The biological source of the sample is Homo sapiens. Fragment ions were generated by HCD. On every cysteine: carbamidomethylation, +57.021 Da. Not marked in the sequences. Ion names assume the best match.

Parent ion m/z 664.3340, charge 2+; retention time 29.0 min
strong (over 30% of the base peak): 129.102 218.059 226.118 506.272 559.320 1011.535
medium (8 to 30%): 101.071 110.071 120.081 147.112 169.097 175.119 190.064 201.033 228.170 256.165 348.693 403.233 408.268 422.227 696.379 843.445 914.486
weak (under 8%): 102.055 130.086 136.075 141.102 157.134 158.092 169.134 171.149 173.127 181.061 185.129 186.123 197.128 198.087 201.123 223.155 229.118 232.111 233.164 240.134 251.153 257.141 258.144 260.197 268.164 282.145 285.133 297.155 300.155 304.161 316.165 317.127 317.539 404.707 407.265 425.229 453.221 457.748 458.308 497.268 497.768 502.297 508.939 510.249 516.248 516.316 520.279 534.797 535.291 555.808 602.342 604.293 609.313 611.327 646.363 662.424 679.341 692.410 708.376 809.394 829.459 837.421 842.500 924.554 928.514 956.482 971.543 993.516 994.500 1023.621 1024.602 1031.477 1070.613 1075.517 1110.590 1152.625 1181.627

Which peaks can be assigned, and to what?
1011.535: y_9, 218.059: b_2, 506.272: y_9^2, 559.320: y_5, 696.379: y_6, 175.119: y_1, 169.097: int. PA, 256.165: int. GVV, 110.071: immonium H, 914.486: y_8, 843.445: y_7, 403.233: y_3, 190.064: a_2, 348.693: y_6^2, 422.227: y_7^2, 120.081: immonium F, 457.748: y_8^2, 317.127: b_3, 229.118: int. VE, 316.165: int. PAF, 453.221: int. PAFH, 141.102: int. PA-CO, 169.134: int. VP-CO, 994.500: y_9-NH3, 197.128: int. VP, 609.313: int. PAFHGV, 555.808: y_10^2, 201.123: int. VE-CO, 502.297: y_4, 285.133: int. FH, 102.055: immonium E, 257.141: int. FH-CO, 510.249: int. PAFHG, 497.268: y_9-H2O^2, 304.161: y_2, 268.164: int. VPA, 158.092: y_1-NH3

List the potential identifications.
GCVPAFHGVVER 99%